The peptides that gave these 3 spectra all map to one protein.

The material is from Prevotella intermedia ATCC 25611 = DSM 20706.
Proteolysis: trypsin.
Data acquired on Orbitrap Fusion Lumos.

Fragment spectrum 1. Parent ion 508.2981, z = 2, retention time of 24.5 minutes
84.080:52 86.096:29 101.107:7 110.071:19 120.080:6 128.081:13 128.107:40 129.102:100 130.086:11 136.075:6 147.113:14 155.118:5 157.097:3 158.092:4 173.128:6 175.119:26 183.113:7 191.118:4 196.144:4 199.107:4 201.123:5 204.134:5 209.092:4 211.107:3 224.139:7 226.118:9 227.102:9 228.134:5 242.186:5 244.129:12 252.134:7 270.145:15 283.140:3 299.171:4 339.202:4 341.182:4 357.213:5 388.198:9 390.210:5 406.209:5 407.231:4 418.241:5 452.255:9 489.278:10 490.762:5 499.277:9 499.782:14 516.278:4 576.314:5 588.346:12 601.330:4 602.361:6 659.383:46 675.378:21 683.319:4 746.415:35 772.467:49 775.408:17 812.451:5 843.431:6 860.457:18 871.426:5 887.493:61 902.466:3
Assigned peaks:
175.119  y1 +R
390.210  y3 +NT
489.278  y4 +V
602.361  y5 +L
659.383  y6 +G
772.467  y7 +L
887.493  y8 +D
244.129  b2 +KD
357.213  b3 +L
158.092  y1-NH3
226.118  b2-H2O
227.102  b2-NH3
339.202  b3-H2O
199.107  b4-NH3^2+
101.107  a1
499.782  prec-NH3^2+
84.080  imm K-NH3
86.096  imm L/I
Ranked matches:
#1 KDLGLVNTR, very high, 99%

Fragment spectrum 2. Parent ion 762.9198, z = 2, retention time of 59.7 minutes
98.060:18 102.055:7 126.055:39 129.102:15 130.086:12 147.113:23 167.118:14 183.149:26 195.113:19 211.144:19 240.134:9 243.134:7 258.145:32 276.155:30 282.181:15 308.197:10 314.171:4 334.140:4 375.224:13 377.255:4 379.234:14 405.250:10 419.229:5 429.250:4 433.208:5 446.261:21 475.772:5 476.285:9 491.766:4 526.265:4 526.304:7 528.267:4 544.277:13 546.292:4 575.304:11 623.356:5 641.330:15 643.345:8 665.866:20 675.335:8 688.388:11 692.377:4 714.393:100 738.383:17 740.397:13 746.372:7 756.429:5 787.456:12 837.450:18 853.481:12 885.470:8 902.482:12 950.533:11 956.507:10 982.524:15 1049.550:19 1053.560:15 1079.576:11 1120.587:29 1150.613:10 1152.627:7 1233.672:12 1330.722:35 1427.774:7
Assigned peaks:
147.113  y1 +K
276.155  y2 +E
375.224  y3 +V
446.261  y4 +A
575.304  y5 +E
688.388  y6 +L
787.456  y7 +V
902.482  y8 +D
1049.550  y9 +F
1120.587  y10 +A
1233.672  y11 +L
1330.722  y12 +P
665.866  y12^2+
1427.774  y13 +P
714.393  y13^2+
195.113  b2 +PP
405.250  b4 +PL
476.285  b5 +A
623.356  b6 +F
738.383  b7 +D
837.450  b8 +V
950.533  b9 +L
1079.576  b10 +E
1150.613  b11 +A
129.102  y1-H2O
130.086  y1-NH3
258.145  y2-H2O
167.118  a2
377.255  a4
183.149  PL-CO internal
211.144  PL internal
243.134  LE internal
282.181  PLA internal
308.197  PPL internal
314.171  LEA internal
334.140  AFD internal
379.234  PPLA internal
429.250  PLAF internal
433.208  AFDV internal
526.304  PPLAF internal
544.277  PLAFD internal
641.330  PPLAFD internal
643.345  PLAFDV internal
102.055  imm E
Ranked matches:
#1 PPPLAFDVLEAVEK, very high, 99%

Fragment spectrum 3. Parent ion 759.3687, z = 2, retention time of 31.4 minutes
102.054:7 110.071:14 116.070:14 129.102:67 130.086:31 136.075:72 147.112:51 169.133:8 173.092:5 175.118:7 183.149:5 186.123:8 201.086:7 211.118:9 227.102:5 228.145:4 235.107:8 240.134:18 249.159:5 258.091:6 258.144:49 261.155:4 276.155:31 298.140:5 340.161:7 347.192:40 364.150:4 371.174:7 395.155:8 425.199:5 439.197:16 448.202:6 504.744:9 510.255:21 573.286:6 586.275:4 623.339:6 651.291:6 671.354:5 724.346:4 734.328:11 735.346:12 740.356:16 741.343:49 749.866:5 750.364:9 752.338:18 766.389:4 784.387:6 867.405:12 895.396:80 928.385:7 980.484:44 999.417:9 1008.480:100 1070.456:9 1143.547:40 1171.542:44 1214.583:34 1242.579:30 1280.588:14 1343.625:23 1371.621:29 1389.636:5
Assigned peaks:
147.112  y1 +K
276.155  y2 +E
347.192  y3 +A
510.255  y4 +Y
623.339  y5 +L
766.389  y6 +E[Methyl]
228.145  b2 +AR
651.291  b5 +EYM
752.338  b6 +T
895.396  b7 +E[Methyl]
448.202  b7^2+
1008.480  b8 +L
504.744  b8^2+
1171.542  b9 +Y
586.275  b9^2+
1242.579  b10 +A
1371.621  b11 +E
129.102  y1-H2O
130.086  y1-NH3
258.144  y2-H2O
1143.547  y9-H2O
211.118  b2-NH3
340.161  b3-NH3
734.328  b6-H2O
439.197  b7-H2O^2+
724.346  a6
867.405  a7
980.484  a8
1214.583  a10
1343.625  a11
750.364  prec-H2O^2+
173.092  AE-CO internal
201.086  AE internal
235.107  YA internal
364.150  YAE internal
102.054  imm E
136.075  imm Y
Ranked matches:
#1 AREYMTE[Methyl]LYAEK, high, 90%

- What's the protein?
  Fructose-1,6-bisphosphate aldolase, class II (fba, A0A2A6ECV4).

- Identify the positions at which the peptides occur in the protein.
  KDLGLVNTR (6-14), PPPLAFDVLEAVEK (212-225), AREYMTELYAEK (311-322).

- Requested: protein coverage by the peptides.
  Residues covered: 35; residues in the protein: 337; coverage: 10%.